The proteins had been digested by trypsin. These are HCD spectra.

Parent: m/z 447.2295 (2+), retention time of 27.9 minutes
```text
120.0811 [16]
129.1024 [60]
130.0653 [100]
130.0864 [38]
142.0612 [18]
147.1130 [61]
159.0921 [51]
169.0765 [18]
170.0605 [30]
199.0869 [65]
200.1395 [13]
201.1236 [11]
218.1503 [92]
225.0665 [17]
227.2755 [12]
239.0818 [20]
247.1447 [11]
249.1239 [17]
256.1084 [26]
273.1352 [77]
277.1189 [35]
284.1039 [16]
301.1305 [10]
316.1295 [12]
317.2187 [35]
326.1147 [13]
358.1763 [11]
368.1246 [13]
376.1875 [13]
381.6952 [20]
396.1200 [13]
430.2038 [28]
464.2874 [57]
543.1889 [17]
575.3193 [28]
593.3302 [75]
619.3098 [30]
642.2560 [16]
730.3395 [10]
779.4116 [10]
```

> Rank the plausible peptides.
NWEFVAK
Confidence: 99%

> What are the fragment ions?
immonium F: 120.0811
y1-H2O: 129.1024
y1-NH3: 130.0864
y1: 147.1130
immonium W: 159.0921
y2-H2O: 200.1395
y2-NH3: 201.1236
y2: 218.1503
FV internal: 247.1447
EF-CO internal: 249.1239
a2: 273.1352
EF internal: 277.1189
b2-NH3: 284.1039
b2: 301.1305
WE internal: 316.1295
y3: 317.2187
EFV-H2O internal: 358.1763
EFV internal: 376.1875
y6-NH3 2+: 381.6952
y4: 464.2874
y5-H2O: 575.3193
y5: 593.3302
y6: 779.4116